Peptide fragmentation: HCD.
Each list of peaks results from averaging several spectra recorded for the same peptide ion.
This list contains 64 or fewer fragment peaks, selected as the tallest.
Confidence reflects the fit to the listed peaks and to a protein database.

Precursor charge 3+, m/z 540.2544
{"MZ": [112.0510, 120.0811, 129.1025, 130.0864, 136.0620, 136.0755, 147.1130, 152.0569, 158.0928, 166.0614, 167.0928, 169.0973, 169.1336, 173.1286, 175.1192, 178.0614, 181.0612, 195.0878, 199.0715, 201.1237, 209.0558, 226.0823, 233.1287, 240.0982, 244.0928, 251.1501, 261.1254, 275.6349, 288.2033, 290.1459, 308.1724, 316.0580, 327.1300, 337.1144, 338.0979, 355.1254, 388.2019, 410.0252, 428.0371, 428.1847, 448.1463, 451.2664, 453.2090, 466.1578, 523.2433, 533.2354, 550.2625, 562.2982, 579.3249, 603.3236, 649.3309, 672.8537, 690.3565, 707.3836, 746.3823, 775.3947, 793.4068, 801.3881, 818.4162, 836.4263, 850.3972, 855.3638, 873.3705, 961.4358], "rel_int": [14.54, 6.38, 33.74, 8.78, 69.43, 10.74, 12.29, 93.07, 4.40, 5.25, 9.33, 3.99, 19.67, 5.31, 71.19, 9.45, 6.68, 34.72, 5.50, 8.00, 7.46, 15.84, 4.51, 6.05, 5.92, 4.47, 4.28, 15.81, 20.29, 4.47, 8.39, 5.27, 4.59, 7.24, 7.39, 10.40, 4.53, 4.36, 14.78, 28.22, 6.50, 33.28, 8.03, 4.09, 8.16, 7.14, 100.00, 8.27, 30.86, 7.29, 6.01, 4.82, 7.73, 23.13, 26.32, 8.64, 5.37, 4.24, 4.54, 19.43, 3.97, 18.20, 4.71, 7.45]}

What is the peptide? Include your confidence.
GHIQRGGS(ph)PVPYDR
How sure: 0.99

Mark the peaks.
- 175.1192: y1
- 290.1459: y2
- 453.2090: y3
- 550.2625: y4
- 275.6349: y4^2+
- 746.3823: y6
- 195.0878: b2
- 308.1724: b3
- 873.3705: b8
- 158.0928: y1-NH3
- 533.2354: y4-NH3
- 775.3947: b8-H3PO4
- 855.3638: b8-H2O
- 388.2019: b8-H3PO4^2+
- 428.1847: b8-H2O^2+
- 167.0928: a2
- 136.0755: imm(Y)

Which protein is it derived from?
ATP-dependent 6-phosphofructokinase isozyme 1 (pfkA, P0A796), residues 249 to 262.

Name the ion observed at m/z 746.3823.
The ion observed at m/z 746.3823 is y6. It represents the last 6 residues (PVPYDR), charge 1+.

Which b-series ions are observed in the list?
b2, b3 and b8.

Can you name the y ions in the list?
y1, y2, y3, y4 and y6.